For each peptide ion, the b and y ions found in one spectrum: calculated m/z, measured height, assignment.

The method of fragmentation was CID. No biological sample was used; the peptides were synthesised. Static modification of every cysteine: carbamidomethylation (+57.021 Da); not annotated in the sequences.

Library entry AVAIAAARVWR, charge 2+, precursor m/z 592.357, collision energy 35
> [1009.594,100] b(10)+
> [242.150,66] b(3)+
> [507.304,42] y(9)++
> [460.267,35] y(3)+
> [829.479,34] y(7)+
> [724.446,31] b(8)+
> [823.515,27] b(9)+
> [471.785,22] y(8)++
> [175.119,21] y(1)+
> [361.198,19] y(2)+
> [758.442,18] y(6)+
> [355.234,15] b(4)+
> [556.838,13] y(10)++
> [171.113,13] b(2)+
> [616.368,12] y(4)+
> [687.405,12] y(5)+
> [426.271,12] b(5)+
> [415.243,11] y(7)++
> [497.308,10] b(6)+
> [344.206,9] y(5)++
> [942.563,9] y(8)+
> [1013.600,8] y(9)+
> [568.345,7] b(7)+
> [379.725,4] y(6)++
> [505.301,2] b(10)++
> [412.261,1] b(9)++
> [1112.669,1] y(10)+

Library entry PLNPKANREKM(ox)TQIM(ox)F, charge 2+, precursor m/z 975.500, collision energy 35
> [819.443,100] b(14)++
> [892.961,51] b(15)++
> [1148.653,29] b(10)+
> [813.411,27] y(13)++
> [762.901,23] b(13)++
> [870.432,19] y(14)++
> [1020.559,15] b(9)+
> [1295.689,13] b(11)+
> [930.442,10] y(7)+
> [891.516,8] b(8)+
> [926.974,7] y(15)++
> [1400.666,7] y(11)+
> [325.187,7] b(3)+
> [1524.795,7] b(13)+
> [1625.814,7] y(13)+
> [802.347,6] y(6)+
> [698.872,6] b(12)++
> [426.206,6] y(3)+
> [1396.737,5] b(12)+
> [655.312,5] y(5)+
> [1329.629,5] y(10)+
> [313.122,4] y(2)+
> [1059.485,3] y(8)+
> [550.335,3] b(5)+
> [621.372,3] b(6)+
> [735.415,2] b(7)+
> [1215.586,2] y(9)+
> [1637.879,2] b(14)+
> [665.318,1] y(10)++
> [422.240,1] b(4)+
> [554.264,1] y(4)+
> [574.830,1] b(10)++
> [1528.761,1] y(12)+
> [1739.857,1] y(14)+

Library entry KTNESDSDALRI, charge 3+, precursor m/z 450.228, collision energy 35
> [401.287,100] y(3)+
> [438.725,89] y(8)++
> [609.291,70] b(11)++
> [472.324,62] y(4)+
> [439.180,56] b(8)++
> [474.699,53] b(9)++
> [288.203,34] y(2)+
> [473.235,31] b(4)+
> [337.695,31] y(6)++
> [338.151,31] b(6)++
> [381.667,29] b(7)++
> [675.294,24] b(6)+
> [587.351,24] y(5)+
> [236.666,17] y(4)++
> [237.121,17] b(4)++
> [531.241,15] b(10)++
> [294.179,13] y(5)++
> [610.791,8] y(11)++
> [877.353,8] b(8)+
> [674.383,8] y(6)+
> [560.267,8] b(5)+
> [762.326,7] b(7)+
> [280.637,5] b(5)++
> [395.209,4] y(7)++
> [230.150,3] b(2)+
> [344.193,3] b(3)+
> [132.102,3] y(1)+
> [789.410,2] y(7)+
> [948.391,2] b(9)+
> [503.246,1] y(9)++
> [201.147,1] y(3)++
> [876.442,1] y(8)+
> [1061.475,1] b(10)+
> [1119.528,1] y(10)+

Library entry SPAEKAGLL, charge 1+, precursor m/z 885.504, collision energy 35
> [754.409,100] b(8)+
> [584.304,21] b(6)+
> [513.267,13] b(5)+
> [385.172,11] b(4)+
> [641.325,10] b(7)+
> [630.382,9] y(6)+
> [701.419,7] y(7)+
> [501.340,7] y(5)+
> [798.472,1] y(8)+
> [256.129,1] b(3)+